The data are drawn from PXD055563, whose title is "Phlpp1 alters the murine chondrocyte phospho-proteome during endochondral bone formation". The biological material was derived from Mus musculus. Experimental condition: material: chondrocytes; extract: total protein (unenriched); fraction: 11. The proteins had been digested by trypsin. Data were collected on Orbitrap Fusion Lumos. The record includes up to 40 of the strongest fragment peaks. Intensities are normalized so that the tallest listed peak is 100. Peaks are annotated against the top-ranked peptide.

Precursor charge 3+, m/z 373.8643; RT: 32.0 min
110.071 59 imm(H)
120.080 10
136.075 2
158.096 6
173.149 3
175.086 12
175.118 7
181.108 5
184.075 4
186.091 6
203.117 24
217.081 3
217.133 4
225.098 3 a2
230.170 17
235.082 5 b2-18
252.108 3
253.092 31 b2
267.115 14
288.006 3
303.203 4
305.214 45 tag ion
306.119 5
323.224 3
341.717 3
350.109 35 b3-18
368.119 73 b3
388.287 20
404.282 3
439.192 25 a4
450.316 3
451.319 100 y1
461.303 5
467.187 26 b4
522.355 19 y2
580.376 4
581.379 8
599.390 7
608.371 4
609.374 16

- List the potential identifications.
  - HDDVMAK[+304.2071]	confident, 98%

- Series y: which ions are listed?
  y1 and y2.

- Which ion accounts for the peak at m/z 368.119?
  m/z 368.119 is due to b3, that is, the first 3 residues (HDD), charge 1+.